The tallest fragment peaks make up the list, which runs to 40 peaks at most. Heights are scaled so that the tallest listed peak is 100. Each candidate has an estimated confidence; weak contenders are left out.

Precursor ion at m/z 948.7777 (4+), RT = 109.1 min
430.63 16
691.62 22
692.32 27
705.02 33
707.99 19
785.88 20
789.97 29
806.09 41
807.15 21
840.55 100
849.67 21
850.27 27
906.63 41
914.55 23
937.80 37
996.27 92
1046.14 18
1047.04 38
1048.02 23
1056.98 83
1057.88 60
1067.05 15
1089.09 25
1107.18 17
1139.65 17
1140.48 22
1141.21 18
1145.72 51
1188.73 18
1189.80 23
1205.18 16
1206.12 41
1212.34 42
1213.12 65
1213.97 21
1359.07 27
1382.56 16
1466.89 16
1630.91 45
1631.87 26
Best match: [TMT6plex]-QGLYDRLPPLPVTPGMEGAGVVVAVGEGVGDRK[TMT6plex] (almost certain)
Modifications: a TMT 6/10/11-plex tag on the N-terminus and a TMT 6/10/11-plex tag on K33
From protein: Synaptic vesicle membrane protein VAT-1 homolog (Vat1, Q62465)
Organism: Mus musculus
Labelled peaks:
y9: 1145.72
y12++: 707.99
y16++: 850.27
y17++: 914.55
y20++: 1056.98
y23++: 1206.12
y26+++: 906.63
y30+++: 1089.09
b4: 691.62
b10++: 692.32
b12++: 789.97
b13++: 840.55
b20++: 1140.48
b21++: 1189.80
b27++: 1466.89
b31++: 1630.91

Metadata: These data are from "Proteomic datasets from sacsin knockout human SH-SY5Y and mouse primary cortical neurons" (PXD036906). This sample is of Mus musculus origin. Proteins were subjected to digestion with trypsin. Acquired with CID fragmentation. Low-resolution MS/MS; allow 0.5 m/z on fragment masses.